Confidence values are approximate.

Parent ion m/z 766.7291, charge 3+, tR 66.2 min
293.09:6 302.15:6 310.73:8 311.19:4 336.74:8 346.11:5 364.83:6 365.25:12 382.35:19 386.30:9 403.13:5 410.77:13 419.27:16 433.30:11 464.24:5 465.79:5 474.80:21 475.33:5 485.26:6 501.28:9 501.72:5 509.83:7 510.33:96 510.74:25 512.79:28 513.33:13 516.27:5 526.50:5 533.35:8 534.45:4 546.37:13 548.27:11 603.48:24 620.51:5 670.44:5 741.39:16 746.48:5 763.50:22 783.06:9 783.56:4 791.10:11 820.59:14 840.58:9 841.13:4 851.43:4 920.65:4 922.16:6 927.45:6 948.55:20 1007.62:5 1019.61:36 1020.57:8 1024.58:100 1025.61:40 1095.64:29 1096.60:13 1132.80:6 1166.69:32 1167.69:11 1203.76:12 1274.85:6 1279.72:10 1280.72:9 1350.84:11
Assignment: [TMTpro]-QLGC[Carbamidomethyl]GQALAAPGEAHFGPGR
Certainty: near certain
Modified residues: a TMTpro tag on the N-terminus and carbamidomethylation on C4
Theoretical neutral mass: 2297.1660 Da
Error: -0.2 ppm
Intensity explained: 76%
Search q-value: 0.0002
Protein match: Scavenger receptor cysteine-rich domain-containing group B protein (SSC4D, Q8WTU2)
Taxon: Homo sapiens
Observed mass: 2297.165 Da
Stretches of unproven order: G12-E13, G17-R20
Ions assigned:
311.19	y3-H2O
382.35	b4^2
386.30	y4
410.77	b5^2
433.30	b1
464.24	y9^2
474.80	b6^2
510.33	b7^2
512.79	y10^2 or y16^3
516.27	y5-NH3
533.35	y5
546.37	b2
548.27	y11^2
603.48	b3
670.44	y6
741.39	y7
746.48	b4-NH3
763.50	b4
820.59	b5
927.45	y9
948.55	b6
1019.61	b7
1020.57	b7 isotope
1024.58	y10
1025.61	y10 isotope
1095.64	y11
1096.60	y11 isotope
1132.80	b8
1166.69	y12
1167.69	y12 isotope
1203.76	b9
1274.85	b10
1279.72	y13
1280.72	y13 isotope
1350.84	y14

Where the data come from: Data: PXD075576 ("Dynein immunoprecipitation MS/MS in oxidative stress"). The sample analysed here came from Homo sapiens. Digestion of the proteins employed trypsin. Mass spectrometer: Orbitrap Eclipse. Fragmentation method: HCD. Low-resolution MS/MS; allow 0.5 m/z on fragment masses.